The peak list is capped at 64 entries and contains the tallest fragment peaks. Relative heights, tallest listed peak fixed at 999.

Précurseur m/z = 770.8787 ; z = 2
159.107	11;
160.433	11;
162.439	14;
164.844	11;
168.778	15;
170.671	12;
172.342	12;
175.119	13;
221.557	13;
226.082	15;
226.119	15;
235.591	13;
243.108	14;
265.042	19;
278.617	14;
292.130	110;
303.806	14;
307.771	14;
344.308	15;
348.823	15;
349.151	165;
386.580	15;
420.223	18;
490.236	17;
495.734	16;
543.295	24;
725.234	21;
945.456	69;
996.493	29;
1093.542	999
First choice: YQGVPPQAPGNAGER
Estimated probability: 0.90
Mods: none
Precursor mass error: -0.1 ppm
Intensity explained: 78%
Cleavages seen: 5 of 14
From protein: Spermatogenesis-associated serine-rich protein 2 (Spats2, Q8K1N4)
Species: Mus musculus
Observed mass: 1539.743 Da
Peaks accounted for: 175.119 = y(1); 996.493 = y(10); 1093.542 = y(11); 292.130 = b(2); 349.151 = b(3); 490.236 = y(10)-NH3²⁺; 226.119 = internal PQ; 243.108 = internal GNA

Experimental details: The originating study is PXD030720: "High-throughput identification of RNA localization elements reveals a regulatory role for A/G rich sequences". organism=Mus musculus. Desthiobiotinylated in vitro transcribed RNA probes on streptavidin beads incubated with differentiated CAD or N2a cell lysate; eluates TCA-precipitated, microwave-assisted trypsin digestion; nanoAcquity UPLC with Q Exactive, HCD; MaxQuant label-free. Conditions of this sample: material: RNA pull-down eluate from differentiated neuronal cell lysate; extract: desthiobiotinylated RNA affinity purification. The enzyme used for digestion was trypsin. Analysis was carried out on Q Exactive HF. Where isotope peaks gave a fragment's charge, it was converted to its singly charged m/z.